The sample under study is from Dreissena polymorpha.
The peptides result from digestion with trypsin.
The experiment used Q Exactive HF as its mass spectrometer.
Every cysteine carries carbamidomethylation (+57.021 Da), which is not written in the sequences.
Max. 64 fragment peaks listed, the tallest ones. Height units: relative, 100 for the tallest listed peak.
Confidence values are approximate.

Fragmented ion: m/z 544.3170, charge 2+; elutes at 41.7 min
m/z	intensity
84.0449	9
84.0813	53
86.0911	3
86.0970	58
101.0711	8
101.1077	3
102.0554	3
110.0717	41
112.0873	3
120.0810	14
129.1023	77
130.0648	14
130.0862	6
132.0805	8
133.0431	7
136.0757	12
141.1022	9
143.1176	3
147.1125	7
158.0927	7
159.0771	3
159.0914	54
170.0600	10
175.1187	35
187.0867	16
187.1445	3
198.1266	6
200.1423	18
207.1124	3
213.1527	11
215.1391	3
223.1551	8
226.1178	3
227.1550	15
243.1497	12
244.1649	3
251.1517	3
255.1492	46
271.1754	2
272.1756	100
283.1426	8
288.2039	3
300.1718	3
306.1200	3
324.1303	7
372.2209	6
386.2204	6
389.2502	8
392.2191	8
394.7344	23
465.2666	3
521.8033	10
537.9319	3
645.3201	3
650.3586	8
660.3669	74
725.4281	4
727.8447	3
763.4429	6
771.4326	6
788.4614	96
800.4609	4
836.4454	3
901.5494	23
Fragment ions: immonium K-NH3 84.0813, immonium L/I 86.0970, immonium K 101.1077, immonium R-NH3 112.0873, y_1-NH3+ 158.0927, immonium W 159.0914, y_1+ 175.1187, int. TL-CO 187.1445, int. TL 215.1391, y_2-NH3+ 271.1754, a_2+ 272.1756, y_2+ 288.2039, b_2+ 300.1718, y_3-NH3+ 372.2209, y_7-NH3++ 386.2204, y_3+ 389.2502, y_7++ 394.7344, y_6+ 660.3669, y_7-NH3+ 771.4326, y_7+ 788.4614, y_8+ 901.5494
Possible identities: {"WIKDGVTLR": 0.99}
PTMs: none; Molecular formula: C50H82N14O13; Calculated monoisotopic mass: 1086.6186 Da; Matched intensity: 56%; Bond coverage: 6 of 8; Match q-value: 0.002; Protein match: Peroxidasin (DPMN_039541, A0A9D4CW58); Protein positions: 104-112; Organism: Dreissena polymorpha; Measured neutral mass: 1086.619 Da